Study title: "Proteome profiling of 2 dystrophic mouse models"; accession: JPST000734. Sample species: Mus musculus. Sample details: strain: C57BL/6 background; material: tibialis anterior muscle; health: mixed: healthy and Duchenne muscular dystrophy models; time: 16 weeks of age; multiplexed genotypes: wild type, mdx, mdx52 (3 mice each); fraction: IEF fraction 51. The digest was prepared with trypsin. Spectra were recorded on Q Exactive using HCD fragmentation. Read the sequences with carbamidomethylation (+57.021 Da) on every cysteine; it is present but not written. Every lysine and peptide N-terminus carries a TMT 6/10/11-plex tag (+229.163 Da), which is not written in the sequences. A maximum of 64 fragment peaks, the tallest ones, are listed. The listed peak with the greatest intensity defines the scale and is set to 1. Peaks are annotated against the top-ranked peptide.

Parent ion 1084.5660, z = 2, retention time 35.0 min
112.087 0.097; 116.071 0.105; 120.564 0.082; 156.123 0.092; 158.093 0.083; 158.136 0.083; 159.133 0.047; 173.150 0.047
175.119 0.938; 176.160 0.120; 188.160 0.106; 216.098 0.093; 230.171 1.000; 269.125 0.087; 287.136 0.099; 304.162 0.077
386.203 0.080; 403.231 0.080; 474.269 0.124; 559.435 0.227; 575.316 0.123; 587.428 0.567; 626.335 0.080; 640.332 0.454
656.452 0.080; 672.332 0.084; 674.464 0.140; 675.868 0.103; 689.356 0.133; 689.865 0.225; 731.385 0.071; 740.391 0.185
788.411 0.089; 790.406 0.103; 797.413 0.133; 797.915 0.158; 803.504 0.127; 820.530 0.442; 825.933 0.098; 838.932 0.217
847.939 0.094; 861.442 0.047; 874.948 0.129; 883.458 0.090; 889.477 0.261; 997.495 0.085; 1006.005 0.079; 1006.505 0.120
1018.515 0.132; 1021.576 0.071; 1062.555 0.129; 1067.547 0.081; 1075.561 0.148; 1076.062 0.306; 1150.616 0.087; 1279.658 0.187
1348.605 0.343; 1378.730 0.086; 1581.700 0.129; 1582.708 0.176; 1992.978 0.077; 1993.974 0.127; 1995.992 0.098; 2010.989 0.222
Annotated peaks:
| m/z | ion |
|---|---|
| 112.09 | imm. R-NH3 |
| 158.09 | y1-NH3 |
| 175.12 | y1 |
| 216.10 | int TN |
| 230.17 | cleaved tag |
| 287.14 | y2-NH3 |
| 304.16 | y2 |
| 386.20 | y3-NH3 |
| 403.23 | y3 |
| 474.27 | y4 |
| 559.44 | a1 |
| 575.32 | y5 |
| 587.43 | b1 |
| 656.45 | b2-H2O |
| 672.33 | y6-NH3 |
| 674.46 | b2 |
| 689.36 | y6 |
| 689.87 | b7++ |
| 731.39 | b8-H2O++ |
| 740.39 | b8++ |
| 788.41 | b9-H2O++ |
| 790.41 | y7 |
| 797.41 | b9++ |
| 797.92 | b9++ M+1 |
| 803.50 | b3 |
| 838.93 | b10-H2O++ |
| 847.94 | b10++ |
| 874.95 | b11-NH3++ |
| 883.46 | b11++ |
| 889.48 | y8 |
| 1018.52 | y9 |
| 1021.58 | b4 |
| 1075.56 | precursor-H2O++ |
| 1076.06 | precursor-NH3++ |
| 1150.62 | b5 |
| 1279.66 | b6 |
| 1348.61 | y11-NH3 |
| 1378.73 | b7 |
| 1581.70 | y13 |
| 1582.71 | y13 M+1 |
Proposed peptide: KSEW[Dioxidation]EEVTNTAVER
Confidence: 90%
Alternatives: nothing close
Mods: dioxidation on W4
Molecular formula: C87[13C]8H152N22[15N]2O33
Theoretical neutral mass: 2167.1163 Da
Precursor error: +0.5 ppm
Explained intensity: 72%
Bonds covered: 13 of 13
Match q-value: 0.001
Source protein: Titin (Ttn, A2ASS6)
Protein's organism: Mus musculus
Order not fixed by the main ion series: none